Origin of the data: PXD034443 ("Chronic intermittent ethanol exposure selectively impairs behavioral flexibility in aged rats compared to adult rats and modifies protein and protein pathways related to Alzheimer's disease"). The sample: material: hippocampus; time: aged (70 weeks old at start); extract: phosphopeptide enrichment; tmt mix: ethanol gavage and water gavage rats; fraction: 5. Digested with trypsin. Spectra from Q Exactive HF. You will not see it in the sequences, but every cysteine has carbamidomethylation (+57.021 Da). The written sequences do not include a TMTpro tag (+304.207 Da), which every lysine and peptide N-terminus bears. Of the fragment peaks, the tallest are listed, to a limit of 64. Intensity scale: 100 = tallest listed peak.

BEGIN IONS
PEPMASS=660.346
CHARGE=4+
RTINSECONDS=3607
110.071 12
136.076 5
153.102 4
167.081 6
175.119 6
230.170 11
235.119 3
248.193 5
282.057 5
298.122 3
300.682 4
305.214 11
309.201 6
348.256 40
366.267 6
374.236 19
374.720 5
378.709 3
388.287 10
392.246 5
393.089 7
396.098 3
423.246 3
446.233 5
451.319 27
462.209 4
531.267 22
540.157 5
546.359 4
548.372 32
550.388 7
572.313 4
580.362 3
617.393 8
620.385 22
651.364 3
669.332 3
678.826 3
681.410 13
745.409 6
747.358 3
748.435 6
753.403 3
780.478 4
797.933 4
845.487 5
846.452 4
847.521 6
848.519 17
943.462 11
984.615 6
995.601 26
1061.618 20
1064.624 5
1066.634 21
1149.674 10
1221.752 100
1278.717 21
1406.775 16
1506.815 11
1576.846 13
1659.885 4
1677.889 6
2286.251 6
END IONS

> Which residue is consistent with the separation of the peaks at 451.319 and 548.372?
Gap: 97.053 | Match: proline (P) | Residue mass: 97.053

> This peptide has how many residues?
It contains 15 residues.

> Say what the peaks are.
451.319,y_1 +K
548.372,y_2 +P
943.462,y_5 +PMS[Phospho]
995.601,b_3 +EKE
1149.674,b_5 +PG
1278.717,b_6 +E
1406.775,b_7 +Q
797.933,b_9^2+ +TS
617.393,y_3-H3PO4
309.201,y_3-H3PO4^2+
748.435,y_4-H3PO4
374.720,y_4-H3PO4^2+
845.487,y_5-H3PO4
423.246,y_5-H3PO4^2+
745.409,b_8-H2O^2+
1576.846,b_9-H2O
1677.889,b_10-H2O
396.098,internal-PMS[Phospho]
305.214,whole tag

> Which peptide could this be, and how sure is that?
1. EKEPGEQTSTPMS[Phospho]PK: 0.99